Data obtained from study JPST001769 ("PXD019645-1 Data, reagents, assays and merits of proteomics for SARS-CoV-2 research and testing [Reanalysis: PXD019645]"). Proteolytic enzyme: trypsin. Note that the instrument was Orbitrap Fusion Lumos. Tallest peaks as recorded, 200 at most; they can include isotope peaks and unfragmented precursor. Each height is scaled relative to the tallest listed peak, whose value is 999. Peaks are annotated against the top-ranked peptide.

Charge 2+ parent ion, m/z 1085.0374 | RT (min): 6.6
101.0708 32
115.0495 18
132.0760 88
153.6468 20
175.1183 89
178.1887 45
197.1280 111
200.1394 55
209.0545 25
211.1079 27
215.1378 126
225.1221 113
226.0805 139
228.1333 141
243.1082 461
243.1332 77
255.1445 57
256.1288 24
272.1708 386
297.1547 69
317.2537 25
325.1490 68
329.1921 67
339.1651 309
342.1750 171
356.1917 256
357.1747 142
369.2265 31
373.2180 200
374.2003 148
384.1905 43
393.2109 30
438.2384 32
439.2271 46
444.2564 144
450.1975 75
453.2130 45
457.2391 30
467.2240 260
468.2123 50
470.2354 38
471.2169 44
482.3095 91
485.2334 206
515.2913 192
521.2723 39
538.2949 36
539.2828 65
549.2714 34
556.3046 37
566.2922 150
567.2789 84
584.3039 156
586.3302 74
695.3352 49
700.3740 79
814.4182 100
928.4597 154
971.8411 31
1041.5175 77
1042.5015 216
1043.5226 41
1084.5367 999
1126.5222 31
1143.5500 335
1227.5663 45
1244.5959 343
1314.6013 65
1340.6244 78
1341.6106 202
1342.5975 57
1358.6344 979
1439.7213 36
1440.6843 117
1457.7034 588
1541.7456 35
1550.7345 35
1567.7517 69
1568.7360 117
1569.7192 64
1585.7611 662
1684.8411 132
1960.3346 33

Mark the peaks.
y1 = 175.1183, y2 = 272.1708, y3 = 373.2180, y4 = 444.2564, y5 = 515.2913, y6 = 586.3302, y7 = 700.3740, y8 = 814.4182, y9 = 928.4597, y10 = 1042.5015, y11 = 1143.5500, y12 = 1244.5959, y13 = 1358.6344, y14 = 1457.7034, y15 = 1585.7611, y16 = 1684.8411, b2 = 243.1332, b3 = 357.1747, b4 = 485.2334, b5 = 584.3039, y2-NH3 = 255.1445, y3-NH3 = 356.1917, y11-NH3 = 1126.5222, y12-NH3 = 1227.5663, y13-H2O = 1340.6244, y13-NH3 = 1341.6106, y14-NH3 = 1440.6843, y15-H2O = 1567.7517, y15-NH3 = 1568.7360, b2-H2O = 225.1221, b3-H2O = 339.1651, b4-H2O = 467.2240, b4-NH3 = 468.2123, b5-H2O = 566.2922, b5-NH3 = 567.2789, b6-NH3 = 695.3352, a2 = 215.1378, a4 = 457.2391, a5 = 556.3046, internal IN-CO = 200.1394, internal IN = 228.1333, internal NQ = 243.1082, internal NQV = 342.1750, internal NQVQ = 470.2354, immonium Q = 101.0708

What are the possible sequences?
1. EINQVQVNTTNNNNAAATPR [99%]

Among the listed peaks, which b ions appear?
b2, b3, b4 and b5.

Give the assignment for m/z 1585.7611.
m/z 1585.7611 is labelled y15, which refers to the last 15 residues (QVNTTNNNNAAATPR), charge 1+.

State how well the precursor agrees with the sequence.
The deviation from the calculated m/z of 1085.0358 is +1.5 ppm.